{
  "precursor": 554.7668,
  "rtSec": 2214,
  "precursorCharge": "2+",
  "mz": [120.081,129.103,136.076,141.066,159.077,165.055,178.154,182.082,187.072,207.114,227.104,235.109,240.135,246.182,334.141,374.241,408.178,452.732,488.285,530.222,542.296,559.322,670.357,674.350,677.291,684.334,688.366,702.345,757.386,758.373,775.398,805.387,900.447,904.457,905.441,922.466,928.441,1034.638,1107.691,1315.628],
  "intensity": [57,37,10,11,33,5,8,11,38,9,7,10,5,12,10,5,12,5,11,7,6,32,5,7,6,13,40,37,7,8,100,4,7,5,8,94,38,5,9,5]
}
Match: GEFSEANQKV (confident)
Calculated monoisotopic mass: 1107.5197 Da | Precursor mass error: -0.5 ppm | Share of listed intensity explained: 67% | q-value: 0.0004 | Source protein: Oxysterol-binding protein-related protein 2 (OSBPL2, Q9H1P3) | Protein's organism: Homo sapiens | Residues the ladder does not order: G1-E2, K9-V10
Peak identities: 775.40 -> y7, 922.47 -> y8, 120.08 -> imm F, 688.37 -> y6, 187.07 -> b2, 159.08 -> a2, 559.32 -> y5, 246.18 -> y2, 488.29 -> y4, 334.14 -> b3, 235.11 -> int(FS), 207.11 -> int(FS-CO), 905.44 -> y8-NH3, 758.37 -> y7-NH3, 757.39 -> y7-H2O, 542.30 -> y5-NH3, 452.73 -> y8-H2O²⁺, 374.24 -> y3, 670.36 -> y6-H2O, 904.46 -> y8-H2O

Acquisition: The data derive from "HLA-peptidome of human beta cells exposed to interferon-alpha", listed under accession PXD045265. Organism of origin: Homo sapiens. Keep in mind that nobody digested this sample with a protease before measuring it. The data come from Q Exactive HF.